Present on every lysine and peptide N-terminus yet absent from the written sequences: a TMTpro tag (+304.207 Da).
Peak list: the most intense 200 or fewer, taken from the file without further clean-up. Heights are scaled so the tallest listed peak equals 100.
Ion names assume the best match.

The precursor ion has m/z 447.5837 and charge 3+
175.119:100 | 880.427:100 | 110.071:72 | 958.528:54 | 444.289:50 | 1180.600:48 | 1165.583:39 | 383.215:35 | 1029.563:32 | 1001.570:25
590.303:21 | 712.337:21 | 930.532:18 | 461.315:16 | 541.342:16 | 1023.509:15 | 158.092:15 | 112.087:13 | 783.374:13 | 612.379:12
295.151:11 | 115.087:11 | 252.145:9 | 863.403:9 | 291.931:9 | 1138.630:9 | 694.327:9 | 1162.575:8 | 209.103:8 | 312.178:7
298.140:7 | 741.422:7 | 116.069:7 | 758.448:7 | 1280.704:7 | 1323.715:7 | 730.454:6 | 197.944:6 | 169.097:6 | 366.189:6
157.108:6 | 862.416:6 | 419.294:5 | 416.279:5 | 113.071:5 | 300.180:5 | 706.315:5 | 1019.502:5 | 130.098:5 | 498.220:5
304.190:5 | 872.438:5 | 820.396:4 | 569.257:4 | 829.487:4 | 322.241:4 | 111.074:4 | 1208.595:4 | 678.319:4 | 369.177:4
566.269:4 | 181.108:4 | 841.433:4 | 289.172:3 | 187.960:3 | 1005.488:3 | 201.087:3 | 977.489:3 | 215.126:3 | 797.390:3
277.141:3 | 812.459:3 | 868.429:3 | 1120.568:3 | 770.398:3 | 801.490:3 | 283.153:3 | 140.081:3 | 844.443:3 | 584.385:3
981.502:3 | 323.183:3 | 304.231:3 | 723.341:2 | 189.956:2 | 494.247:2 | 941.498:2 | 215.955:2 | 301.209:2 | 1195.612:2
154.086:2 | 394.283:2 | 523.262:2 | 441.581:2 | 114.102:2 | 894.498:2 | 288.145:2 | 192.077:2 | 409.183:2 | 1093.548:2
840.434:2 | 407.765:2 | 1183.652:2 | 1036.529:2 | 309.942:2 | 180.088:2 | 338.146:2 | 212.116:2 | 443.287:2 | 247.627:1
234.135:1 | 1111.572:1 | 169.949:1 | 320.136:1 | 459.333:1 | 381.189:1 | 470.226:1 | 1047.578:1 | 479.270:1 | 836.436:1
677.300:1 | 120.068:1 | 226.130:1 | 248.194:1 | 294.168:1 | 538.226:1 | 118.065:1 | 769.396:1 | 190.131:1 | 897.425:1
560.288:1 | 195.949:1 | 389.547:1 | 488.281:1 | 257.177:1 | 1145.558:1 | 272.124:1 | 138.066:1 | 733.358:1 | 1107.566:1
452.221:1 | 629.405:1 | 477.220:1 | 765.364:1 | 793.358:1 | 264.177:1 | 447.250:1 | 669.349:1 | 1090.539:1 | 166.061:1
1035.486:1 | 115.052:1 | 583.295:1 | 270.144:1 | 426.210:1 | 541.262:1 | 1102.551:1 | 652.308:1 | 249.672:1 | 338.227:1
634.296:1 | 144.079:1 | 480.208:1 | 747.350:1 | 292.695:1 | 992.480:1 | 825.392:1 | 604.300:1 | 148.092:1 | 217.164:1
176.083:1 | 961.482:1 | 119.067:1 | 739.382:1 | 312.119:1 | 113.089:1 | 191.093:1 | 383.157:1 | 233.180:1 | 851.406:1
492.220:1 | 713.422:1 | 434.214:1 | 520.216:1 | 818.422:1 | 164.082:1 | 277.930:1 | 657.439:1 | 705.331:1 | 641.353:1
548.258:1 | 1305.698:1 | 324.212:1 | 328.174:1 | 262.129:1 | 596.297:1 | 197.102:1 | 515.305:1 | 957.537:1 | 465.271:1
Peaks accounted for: 175.119 [y1 +R], 312.178 [y2 +H], 383.215 [y3 +A], 583.295 [y5 +AE], 712.337 [y6 +E], 783.374 [y7 +A], 880.427 [y8 +P], 461.315 [b1 +R], 629.405 [b3 +PA], 758.448 [b4 +E], 829.487 [b5 +A], 958.528 [b6 +E], 1029.563 [b7 +A], 157.108 [y1-18], 158.092 [y1-17], 294.168 [y2-18], 295.151 [y2-17], 366.189 [y3-17], 494.247 [y4-18], 247.627 [y4-18^2], 566.269 [y5-17], 694.327 [y6-18], 765.364 [y7-18], 862.416 [y8-18], 863.403 [y8-17], 541.342 [b2-17], 612.379 [b3-17], 741.422 [b4-17], 812.459 [b5-17], 941.498 [b6-17], 730.454 [a4], 801.490 [a5], 930.532 [a6], 1001.570 [a7], 441.581 [p-18^3], 169.097 [PA internal], 181.108 [AH-28 internal], 201.087 [AE internal], 209.103 [AH internal], 272.124 [AEA internal], 298.140 [PAE internal], 320.136 [EAH-18 internal], 338.146 [EAH internal], 369.177 [PAEA internal], 409.183 [AEAH internal], 498.220 [PAEAE internal], 569.257 [PAEAEA internal], 110.071 [imm. H], 112.087 [imm. R-17], 111.074 [imm. H+i], 113.089 [imm. R-17+i]
Possible identities:
  RPAEAEAHR 99%
Modifications: only the fixed ones; Mass error: +0.8 ppm; Bonds covered: 8 of 8; Source protein: Flotillin-2 (Flot2, Q60634); Protein positions: 288-296; Organism: Mus musculus; Observed mass: 1339.729 Da; Order not shown by the fragments: none

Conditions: Sample organism: Mus musculus. Experimental condition: strain: C57BL/6J; genotype: wild type; mixed in run: ages 6, 15, 24 and 30 months. The proteins were cleaved with trypsin. Instrument used: Orbitrap Fusion Lumos.